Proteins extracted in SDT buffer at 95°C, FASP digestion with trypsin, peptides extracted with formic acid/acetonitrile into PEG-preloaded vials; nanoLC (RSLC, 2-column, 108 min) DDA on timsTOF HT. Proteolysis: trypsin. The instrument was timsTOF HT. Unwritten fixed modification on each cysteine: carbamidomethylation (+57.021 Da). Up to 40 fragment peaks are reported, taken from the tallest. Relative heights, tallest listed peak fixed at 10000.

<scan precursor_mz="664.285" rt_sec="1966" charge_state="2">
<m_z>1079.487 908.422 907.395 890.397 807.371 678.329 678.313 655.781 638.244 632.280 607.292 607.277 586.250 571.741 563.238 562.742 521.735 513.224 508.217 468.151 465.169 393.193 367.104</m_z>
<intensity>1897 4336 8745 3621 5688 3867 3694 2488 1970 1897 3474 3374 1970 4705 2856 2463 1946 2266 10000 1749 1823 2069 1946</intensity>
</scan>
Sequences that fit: {"GQSM[Oxidation]TEAVDSMR": 0.99}
PTMs: oxidation on M4
Calculated mass: 1326.5544 Da
Explained intensity: 63%
Bonds covered: 7 of 11
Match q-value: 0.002
Measured neutral mass: 1326.555 Da
Assignments:
393.193  y3
508.217  y4
607.292  y5
678.329  y6
807.371  y7
908.422  y8
571.741  y10++
890.397  y8-H2O
562.742  y10-H2O++
563.238  y10-NH3++
586.250  b6-CH4SO
655.781  parent-NH3++
465.169  internal-SM[Oxidation]TE